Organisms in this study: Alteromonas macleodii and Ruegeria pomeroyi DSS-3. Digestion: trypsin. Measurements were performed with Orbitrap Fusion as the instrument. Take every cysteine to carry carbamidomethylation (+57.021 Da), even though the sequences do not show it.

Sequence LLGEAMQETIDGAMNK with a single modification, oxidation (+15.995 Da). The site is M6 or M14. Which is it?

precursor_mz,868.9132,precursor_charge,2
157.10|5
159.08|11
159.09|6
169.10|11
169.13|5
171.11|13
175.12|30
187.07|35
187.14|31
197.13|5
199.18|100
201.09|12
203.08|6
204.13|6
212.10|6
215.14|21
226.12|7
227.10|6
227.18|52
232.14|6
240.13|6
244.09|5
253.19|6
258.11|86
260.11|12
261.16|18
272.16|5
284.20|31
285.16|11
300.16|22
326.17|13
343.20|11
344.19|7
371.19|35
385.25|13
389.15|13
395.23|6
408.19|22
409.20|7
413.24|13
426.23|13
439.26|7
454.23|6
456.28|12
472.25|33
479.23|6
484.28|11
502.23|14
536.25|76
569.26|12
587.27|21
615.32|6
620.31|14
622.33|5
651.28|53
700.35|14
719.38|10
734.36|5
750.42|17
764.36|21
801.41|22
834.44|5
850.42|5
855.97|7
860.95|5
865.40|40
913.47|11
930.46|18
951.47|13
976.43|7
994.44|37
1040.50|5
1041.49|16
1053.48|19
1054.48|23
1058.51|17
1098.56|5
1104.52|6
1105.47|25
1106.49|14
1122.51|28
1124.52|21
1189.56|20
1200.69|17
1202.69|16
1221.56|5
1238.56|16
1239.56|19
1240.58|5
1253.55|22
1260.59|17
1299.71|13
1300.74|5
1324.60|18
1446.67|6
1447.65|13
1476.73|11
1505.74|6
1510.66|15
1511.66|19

The site that agrees with y5 at 536.25, y6 at 651.28 and y8 at 865.40 is M14 and not M6. Site: M14. Peptide: LLGEAMQETIDGAM[Oxidation]NK.

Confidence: 99%
Labelled peaks: 199.18 (a2), 227.18 (b2), 244.09 (internal DGA), 258.11 (internal GEA), 261.16 (y2), 284.20 (b3), 300.16 (internal LGE), 344.19 (y3-CH4SO), 371.19 (internal LGEA), 385.25 (a4), 389.15 (internal MQE), 395.23 (b4-H2O), 408.19 (y3), 413.24 (b4), 456.28 (a5), 472.25 (y5-CH4SO), 479.23 (y4), 484.28 (b5), 536.25 (y5), 615.32 (b6), 651.28 (y6), 764.36 (y7), 801.41 (y8-CH4SO), 865.40 (y8), 976.43 (y9-H2O), 994.44 (y9), 1058.51 (y10-CH4SO), 1105.47 (y10-NH3), 1122.51 (y10), 1240.58 (b12-H2O), 1253.55 (y11), 1260.59 (y12-CH4SO), 1324.60 (y12), 1510.66 (y14), 1511.66 (y14 iso1)